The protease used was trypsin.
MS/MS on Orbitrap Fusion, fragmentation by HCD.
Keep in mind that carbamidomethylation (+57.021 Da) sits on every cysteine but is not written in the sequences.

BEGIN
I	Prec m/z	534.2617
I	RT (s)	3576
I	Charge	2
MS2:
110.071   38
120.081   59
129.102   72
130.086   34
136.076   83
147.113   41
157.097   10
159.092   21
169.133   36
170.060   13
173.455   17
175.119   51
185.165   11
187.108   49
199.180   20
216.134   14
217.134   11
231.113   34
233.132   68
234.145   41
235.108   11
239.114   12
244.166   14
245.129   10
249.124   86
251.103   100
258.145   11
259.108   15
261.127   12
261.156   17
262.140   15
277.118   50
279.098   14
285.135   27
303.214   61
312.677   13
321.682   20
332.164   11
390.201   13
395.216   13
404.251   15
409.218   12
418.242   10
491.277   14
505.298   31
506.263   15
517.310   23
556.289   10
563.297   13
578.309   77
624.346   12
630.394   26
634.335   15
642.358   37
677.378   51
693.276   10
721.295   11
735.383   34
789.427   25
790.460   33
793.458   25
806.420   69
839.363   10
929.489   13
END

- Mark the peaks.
  147.113 [y1 +K], 234.145 [y2 +S], 404.251 [y4 +GI], 505.298 [y5 +T], 642.358 [y6 +H], 321.682 [y6²⁺], 789.427 [y7 +F], 395.216 [y7²⁺], 279.098 [b2 +N(deam)Y], 721.295 [b6], 129.102 [y1-H2O], 130.086 [y1-NH3], 216.134 [y2-H2O], 624.346 [y6-H2O], 312.677 [y6-H2O²⁺], 251.103 [a2], 258.145 [internal-GIS], 409.218 [internal-HTGI], 110.071 [Imm-H], 120.081 [Imm-F], 136.076 [Imm-Y]

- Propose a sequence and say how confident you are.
  N(deam)YFHTGISK
Posterior probability: 0.95

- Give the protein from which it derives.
  Small ribosomal subunit protein uS3 (rpsC, Q8RIG1), residues 46 to 54.

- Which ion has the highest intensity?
  m/z 251.103 is assigned as a2, that is, the first 2 residues (NY), charge 1+, minus CO.